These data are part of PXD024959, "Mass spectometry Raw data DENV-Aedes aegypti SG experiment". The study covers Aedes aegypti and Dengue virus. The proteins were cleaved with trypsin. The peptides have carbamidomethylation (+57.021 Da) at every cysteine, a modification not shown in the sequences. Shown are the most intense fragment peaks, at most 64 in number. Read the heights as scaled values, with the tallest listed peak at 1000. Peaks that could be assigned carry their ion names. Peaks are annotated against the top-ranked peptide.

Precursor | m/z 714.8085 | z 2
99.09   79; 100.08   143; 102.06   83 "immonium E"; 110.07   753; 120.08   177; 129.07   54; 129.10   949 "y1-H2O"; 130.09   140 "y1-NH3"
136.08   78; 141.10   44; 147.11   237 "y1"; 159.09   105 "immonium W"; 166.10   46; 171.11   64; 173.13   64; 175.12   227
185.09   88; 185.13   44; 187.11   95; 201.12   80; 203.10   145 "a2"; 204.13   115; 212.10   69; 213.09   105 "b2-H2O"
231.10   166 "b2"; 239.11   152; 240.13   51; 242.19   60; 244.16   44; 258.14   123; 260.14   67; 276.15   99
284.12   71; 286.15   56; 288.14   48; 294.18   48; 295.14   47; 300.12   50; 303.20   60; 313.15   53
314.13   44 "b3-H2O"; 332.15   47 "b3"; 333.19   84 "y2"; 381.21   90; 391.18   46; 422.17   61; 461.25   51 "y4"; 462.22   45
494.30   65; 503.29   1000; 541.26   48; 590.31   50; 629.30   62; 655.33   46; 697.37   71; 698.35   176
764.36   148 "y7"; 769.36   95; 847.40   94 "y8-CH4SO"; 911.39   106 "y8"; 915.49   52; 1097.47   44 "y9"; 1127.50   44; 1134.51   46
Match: TETWM(ox)SSEGAWK
Confidence: high
Modified residues: oxidation on M5
Monoisotopic mass: 1427.6027 Da
Bond coverage: 7 of 11
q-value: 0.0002
Measured neutral mass: 1427.602 Da